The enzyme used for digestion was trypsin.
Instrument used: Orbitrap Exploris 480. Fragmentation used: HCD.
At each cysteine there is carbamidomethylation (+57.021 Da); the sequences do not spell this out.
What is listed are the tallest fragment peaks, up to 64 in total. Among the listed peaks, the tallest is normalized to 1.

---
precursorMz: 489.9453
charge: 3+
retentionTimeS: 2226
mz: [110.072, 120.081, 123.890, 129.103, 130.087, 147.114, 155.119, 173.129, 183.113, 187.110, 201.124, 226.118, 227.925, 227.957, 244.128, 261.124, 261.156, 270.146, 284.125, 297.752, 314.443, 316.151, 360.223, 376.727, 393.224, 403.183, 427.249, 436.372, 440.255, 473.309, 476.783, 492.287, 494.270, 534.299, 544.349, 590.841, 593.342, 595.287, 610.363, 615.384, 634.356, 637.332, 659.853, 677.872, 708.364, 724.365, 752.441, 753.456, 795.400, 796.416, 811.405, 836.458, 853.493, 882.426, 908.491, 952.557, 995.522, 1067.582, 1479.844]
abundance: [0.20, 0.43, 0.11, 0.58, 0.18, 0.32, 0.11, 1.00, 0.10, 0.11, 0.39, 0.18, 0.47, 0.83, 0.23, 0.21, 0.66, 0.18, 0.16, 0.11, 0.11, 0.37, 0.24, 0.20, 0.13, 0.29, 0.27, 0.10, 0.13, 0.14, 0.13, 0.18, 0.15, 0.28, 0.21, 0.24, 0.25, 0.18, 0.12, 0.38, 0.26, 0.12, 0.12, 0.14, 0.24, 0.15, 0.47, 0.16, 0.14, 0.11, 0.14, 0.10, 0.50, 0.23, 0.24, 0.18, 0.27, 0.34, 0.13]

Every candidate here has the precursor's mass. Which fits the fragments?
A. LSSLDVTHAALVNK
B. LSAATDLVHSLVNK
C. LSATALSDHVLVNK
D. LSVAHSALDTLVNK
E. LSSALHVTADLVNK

(A)
Matched b and y ions stand at 19 for A, 9 for B, 8 for C, 8 for D and 9 for E.

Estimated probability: 0.99
Annotation: 173.129: a2+, 261.156: y2+, 129.103: y1-H2O+, 853.493: y8+, 752.441: y7+, 201.124: b2+, 615.384: y6+, 316.151: SLD internal, 1067.582: y10+, 147.114: y1+, 403.183: SSLD internal, 534.299: y10++, 995.522: b10+, 427.249: y8++, 634.356: y12++, 360.223: y3+, 590.841: y11++, 244.128: y2-NH3+, 544.349: y5+, 376.727: y7++, 110.072: immonium H, 952.557: y9+, 130.087: y1-NH3+, 270.146: b3-H2O+, 677.872: y13++, 473.309: y4+, 476.783: y9++, 393.224: HAAL internal, 836.458: y8-NH3+, 183.113: b2-H2O+